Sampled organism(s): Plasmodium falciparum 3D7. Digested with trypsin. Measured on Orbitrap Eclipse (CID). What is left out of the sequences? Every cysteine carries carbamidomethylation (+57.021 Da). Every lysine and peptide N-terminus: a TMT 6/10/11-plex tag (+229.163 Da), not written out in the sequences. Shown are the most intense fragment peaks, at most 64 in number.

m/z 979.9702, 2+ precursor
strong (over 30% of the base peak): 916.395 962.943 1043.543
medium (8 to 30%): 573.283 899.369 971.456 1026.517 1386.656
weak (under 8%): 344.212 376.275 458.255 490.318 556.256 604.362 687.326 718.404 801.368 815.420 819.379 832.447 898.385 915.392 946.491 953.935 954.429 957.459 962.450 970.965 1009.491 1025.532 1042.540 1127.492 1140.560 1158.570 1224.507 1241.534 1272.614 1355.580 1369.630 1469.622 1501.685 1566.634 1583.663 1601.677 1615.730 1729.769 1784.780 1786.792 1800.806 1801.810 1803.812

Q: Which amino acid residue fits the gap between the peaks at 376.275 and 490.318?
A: Between the peaks lies a gap of 114.043, matching asparagine (N), for which the residue mass is 114.043.

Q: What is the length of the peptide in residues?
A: A total of 13 residues.

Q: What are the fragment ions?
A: 344.212 b(1), 376.275 y(1), 458.255 b(2), 490.318 y(2), 556.256 b(3)-NH3, 573.283 b(3), 604.362 y(3), 687.326 b(4), 718.404 y(4), 801.368 b(5), 815.420 y(5)-NH3, 832.447 y(5), 898.385 b(6)-H2O, 899.369 b(6)-NH3, 916.395 b(6), 946.491 y(6), 970.965 precursor-H2O(2+), 971.456 precursor-NH3(2+), 1026.517 y(7)-NH3, 1043.543 y(7), 1127.492 b(8), 1140.560 y(8)-H2O, 1158.570 y(8), 1224.507 b(9)-NH3, 1241.534 b(9), 1272.614 y(9), 1355.580 b(10), 1369.630 y(10)-NH3, 1386.656 y(10), 1469.622 b(11), 1501.685 y(11), 1566.634 b(12)-NH3, 1583.663 b(12), 1615.730 y(12)

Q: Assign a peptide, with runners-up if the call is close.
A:
1. NNDNNDPNNNNNK (confidence 99%)

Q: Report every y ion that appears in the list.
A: y1, y2, y3, y4, y5, y6, y7, y8, y9, y10, y11 and y12.

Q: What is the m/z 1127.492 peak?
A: m/z 1127.492 is identified as b(8), representing the first 8 residues (NNDNNDPN), charge 1+.

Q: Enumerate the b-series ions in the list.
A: b1, b2, b3, b4, b5, b6, b8, b9, b10, b11 and b12.

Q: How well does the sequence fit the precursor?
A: The error is +0.7 ppm relative to the theoretical m/z of 979.9695.